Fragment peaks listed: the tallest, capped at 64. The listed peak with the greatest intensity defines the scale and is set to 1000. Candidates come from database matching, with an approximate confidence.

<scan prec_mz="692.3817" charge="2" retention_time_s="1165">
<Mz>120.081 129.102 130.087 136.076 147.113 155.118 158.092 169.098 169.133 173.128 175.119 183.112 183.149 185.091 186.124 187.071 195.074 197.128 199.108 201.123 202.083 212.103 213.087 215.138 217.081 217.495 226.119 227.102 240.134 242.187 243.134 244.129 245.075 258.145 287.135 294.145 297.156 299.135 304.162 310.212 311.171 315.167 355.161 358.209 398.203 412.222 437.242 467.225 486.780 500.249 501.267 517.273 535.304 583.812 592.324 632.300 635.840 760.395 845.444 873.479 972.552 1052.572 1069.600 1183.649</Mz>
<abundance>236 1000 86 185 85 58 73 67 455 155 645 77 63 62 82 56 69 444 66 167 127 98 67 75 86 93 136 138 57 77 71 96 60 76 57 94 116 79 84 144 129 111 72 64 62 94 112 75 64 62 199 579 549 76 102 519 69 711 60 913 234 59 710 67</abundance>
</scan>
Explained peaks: y7 (873.479), y6 (760.395), y9 (1069.600), y1 (175.119), y4 (517.273), y9 2+ (535.304), y5 (632.300), int(PV-CO) (169.133), int(PV) (197.128), y8 (972.552), b2 (201.123), a2 (173.128), int(PVL) (310.212), int(NPV) (311.171), int(SN) (202.083), b3-H2O (297.156), y7 2+ (437.242), b3 (315.167), y10 2+ (592.324), int(NP) (212.103), int(KD) (244.129), b4 (412.222), y2 (304.162), int(SNP) (299.135), b2-H2O (183.112), int(LK) (242.187), y10-NH3 2+ (583.812), y1-NH3 (158.092), y11 2+ (635.840), y10 (1183.649), y8 2+ (486.780), int(SNPV) (398.203), y4-NH3 (500.249), y9-NH3 (1052.572), y2-NH3 (287.135)
Leading candidate: ISNPVLKDNVER (prob. 0.99)
PTMs: none | Chemical formula: C59H102N18O20 | Mass error: -2.1 ppm | Matched intensity: 70% | Observed mass: 1382.749 Da | Stretches of unproven order: N9-V10

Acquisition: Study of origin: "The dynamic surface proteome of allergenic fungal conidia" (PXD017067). Digest: trypsin. MS instrument: Q Exactive.